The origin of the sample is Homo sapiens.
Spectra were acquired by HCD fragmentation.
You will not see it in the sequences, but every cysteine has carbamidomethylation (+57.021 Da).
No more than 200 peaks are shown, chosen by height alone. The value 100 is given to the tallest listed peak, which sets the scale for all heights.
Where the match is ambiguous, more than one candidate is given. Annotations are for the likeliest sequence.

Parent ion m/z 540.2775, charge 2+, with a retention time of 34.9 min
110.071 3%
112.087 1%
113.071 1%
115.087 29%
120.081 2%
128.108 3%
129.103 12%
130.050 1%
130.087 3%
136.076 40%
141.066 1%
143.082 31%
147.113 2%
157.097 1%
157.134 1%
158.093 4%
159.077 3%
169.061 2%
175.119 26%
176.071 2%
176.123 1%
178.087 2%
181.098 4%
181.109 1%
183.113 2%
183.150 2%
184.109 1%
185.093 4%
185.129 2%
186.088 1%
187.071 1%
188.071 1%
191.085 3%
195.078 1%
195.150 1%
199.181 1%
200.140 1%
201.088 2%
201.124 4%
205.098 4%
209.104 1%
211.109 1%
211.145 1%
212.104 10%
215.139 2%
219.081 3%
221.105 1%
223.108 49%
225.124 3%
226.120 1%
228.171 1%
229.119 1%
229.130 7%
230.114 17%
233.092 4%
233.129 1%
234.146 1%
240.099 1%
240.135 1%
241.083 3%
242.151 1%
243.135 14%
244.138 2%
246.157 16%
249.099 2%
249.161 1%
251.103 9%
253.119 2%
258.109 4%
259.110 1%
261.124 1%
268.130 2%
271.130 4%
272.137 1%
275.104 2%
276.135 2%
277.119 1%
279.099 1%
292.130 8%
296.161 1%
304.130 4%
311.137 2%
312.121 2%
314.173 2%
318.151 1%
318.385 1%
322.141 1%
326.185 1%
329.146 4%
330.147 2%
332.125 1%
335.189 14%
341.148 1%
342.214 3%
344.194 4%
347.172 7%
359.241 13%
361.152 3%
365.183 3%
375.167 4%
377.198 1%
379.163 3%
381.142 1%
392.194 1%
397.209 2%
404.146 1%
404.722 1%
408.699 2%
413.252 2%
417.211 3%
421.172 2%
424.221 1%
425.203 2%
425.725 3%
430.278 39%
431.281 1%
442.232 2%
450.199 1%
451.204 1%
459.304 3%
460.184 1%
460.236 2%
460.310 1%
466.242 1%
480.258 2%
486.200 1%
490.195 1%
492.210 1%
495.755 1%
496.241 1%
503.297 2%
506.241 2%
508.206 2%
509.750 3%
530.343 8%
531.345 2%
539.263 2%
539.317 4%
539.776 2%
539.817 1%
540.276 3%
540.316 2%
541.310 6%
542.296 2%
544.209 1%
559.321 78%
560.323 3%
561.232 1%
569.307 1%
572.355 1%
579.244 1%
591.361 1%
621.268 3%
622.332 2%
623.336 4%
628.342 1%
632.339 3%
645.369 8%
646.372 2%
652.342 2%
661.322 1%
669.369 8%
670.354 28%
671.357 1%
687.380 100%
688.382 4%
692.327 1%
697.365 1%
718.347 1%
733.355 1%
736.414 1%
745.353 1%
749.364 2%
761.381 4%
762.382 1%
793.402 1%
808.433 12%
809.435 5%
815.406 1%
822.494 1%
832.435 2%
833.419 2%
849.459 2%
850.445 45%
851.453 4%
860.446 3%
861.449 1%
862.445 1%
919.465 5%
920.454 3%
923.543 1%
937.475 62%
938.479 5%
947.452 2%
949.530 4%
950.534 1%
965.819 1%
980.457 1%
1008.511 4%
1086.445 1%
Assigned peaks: y_6 = 687.380, y_5 = 559.321, y_8 = 937.475, internal SY-CO = 223.108, y_7 = 850.445, Imm-Y = 136.076, y_4 = 430.278, b_2 = 143.082, a_2 = 115.087, y_6-NH3 = 670.354, y_1 = 175.119, b_3 = 230.114, y_2 = 246.157, y_6-H2O++ = 335.189, y_3 = 359.241, b_3-H2O = 212.104, internal SY = 251.103, y_6-H2O = 669.369, internal YQ = 292.130, y_2-NH3 = 229.130, y_8-H2O = 919.465, y_8 isotope = 938.479, y_9 = 1008.511, y_7 isotope = 851.453, internal QE = 258.109, b_4-H2O = 375.167, internal QEA = 329.146, internal ASY-H2O = 304.130, y_6 isotope = 688.382, y_1-NH3 = 158.093, internal SY-H2O = 233.092, y_6++ = 344.194, internal SYQ-H2O = 361.152, y_8-NH3 = 920.454, y_7++ = 425.725, y_5 isotope = 560.323, internal AS = 159.077, precursor++ = 540.276, y_7-NH3++ = 417.211, y_3-NH3 = 342.214, internal SYQ = 379.163, internal YQE = 421.172, y_8-H2O++ = 460.236, internal QEAL = 442.232, internal AL = 185.129, internal SYQE = 508.206, y_7-H2O = 832.435, y_4-NH3 = 413.252, y_5-NH3 = 542.296, y_7-NH3 = 833.419, internal QEA isotope = 330.147, internal EA = 201.088, internal EAL = 314.173, internal QEA-H2O = 311.137, y_4 isotope = 431.281, y_6-NH3 isotope = 671.357, internal EAL-H2O = 296.161, internal YQEA = 492.210, internal AL-CO = 157.134, Imm-R-NH3 = 112.087, internal ASYQ = 450.199, internal QE isotope = 259.110, internal AS-H2O = 141.066, y_1 isotope = 176.123, internal QE-H2O = 240.099, y_9-H2O++ = 495.755, internal ASY = 322.141
Leading candidate: AASYQEALAR
Assignment confidence: near certain
Chemical formula: C46H74N14O16
Calculated mass: 1078.5407 Da
Bond coverage: 9 of 9
Protein match: Glial fibrillary acidic protein (GFAP, P14136)
Protein positions: 321-330
Residues the ladder does not order: none